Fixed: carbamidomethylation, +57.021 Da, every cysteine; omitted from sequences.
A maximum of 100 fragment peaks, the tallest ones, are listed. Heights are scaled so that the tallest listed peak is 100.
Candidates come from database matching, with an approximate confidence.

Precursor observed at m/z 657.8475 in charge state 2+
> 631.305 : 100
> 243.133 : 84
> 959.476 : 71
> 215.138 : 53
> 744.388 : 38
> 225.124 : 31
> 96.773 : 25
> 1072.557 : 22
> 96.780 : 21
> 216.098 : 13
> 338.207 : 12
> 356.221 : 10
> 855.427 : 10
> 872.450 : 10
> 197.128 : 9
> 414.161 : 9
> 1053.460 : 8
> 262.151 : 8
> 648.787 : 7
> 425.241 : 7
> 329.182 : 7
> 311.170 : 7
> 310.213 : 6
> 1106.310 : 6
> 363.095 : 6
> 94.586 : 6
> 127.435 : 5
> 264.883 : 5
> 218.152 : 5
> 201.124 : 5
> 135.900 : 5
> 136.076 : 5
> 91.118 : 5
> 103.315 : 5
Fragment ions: 201.124 -> y2-17 | 215.138 -> a2 | 216.098 -> int. SQ | 218.152 -> y2 | 225.124 -> b2-18 | 243.133 -> b2 | 311.170 -> int. ISQ-18 | 329.182 -> int. ISQ | 338.207 -> b3-18 | 356.221 -> b3 | 414.161 -> int. PNSD | 425.241 -> b4-18 | 631.305 -> y6 | 744.388 -> y7 | 855.427 -> y8-17 | 872.450 -> y8 | 959.476 -> y9 | 1072.557 -> y10
Proposed sequence: ELISQLPNSDAK
Conf.: confident
Theoretical neutral mass: 1313.6827 Da
Intensity explained: 79%
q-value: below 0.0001
Species: Bacillus subtilis
Observed mass: 1313.680 Da

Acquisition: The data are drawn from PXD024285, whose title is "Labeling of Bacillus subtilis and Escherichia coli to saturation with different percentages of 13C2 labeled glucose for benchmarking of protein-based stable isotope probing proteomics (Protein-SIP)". The study's record names Escherichia coli and Bacillus subtilis subsp. subtilis 6051-HGW. Sample conditions: strain: ATCC 6051; material: cells; medium: Bacillus minimal medium with glucose; treatment: glucose-2-13C labeling; dose: 0% 13C2 glucose (natural abundance). Proteins were subjected to digestion with trypsin. How were the spectra acquired? On Q Exactive Plus, using HCD.